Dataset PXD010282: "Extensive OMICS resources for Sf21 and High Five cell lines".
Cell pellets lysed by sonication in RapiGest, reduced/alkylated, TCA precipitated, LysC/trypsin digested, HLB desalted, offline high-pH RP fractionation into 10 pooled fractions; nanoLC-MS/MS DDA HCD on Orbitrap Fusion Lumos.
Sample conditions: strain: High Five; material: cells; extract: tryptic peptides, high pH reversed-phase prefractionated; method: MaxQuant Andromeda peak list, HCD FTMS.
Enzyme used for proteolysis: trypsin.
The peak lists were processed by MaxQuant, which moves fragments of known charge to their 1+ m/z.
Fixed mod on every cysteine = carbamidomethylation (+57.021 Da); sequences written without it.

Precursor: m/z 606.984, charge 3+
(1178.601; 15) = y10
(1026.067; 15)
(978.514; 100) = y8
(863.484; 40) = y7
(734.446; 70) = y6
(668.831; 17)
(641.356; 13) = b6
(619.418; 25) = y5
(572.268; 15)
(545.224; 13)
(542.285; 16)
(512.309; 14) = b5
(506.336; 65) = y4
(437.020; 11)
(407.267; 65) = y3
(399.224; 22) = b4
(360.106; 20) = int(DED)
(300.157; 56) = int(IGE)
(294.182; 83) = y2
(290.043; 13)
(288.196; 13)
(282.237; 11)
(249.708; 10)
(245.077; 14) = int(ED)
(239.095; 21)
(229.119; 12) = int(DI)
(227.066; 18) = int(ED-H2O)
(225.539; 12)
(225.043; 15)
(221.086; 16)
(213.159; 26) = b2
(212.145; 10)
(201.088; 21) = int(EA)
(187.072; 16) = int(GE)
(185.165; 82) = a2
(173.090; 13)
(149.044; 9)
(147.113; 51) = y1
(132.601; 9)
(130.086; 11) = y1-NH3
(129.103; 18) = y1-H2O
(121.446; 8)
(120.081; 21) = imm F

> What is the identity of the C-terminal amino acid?
Lysine, symbol K.

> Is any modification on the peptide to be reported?
No, there is none to report.

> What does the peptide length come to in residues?
The peptide has 16 residues.

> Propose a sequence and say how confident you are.
VIGELEAEDEDIVLFK
Probability: 99%

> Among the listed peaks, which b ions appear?
b2, b4, b5 and b6.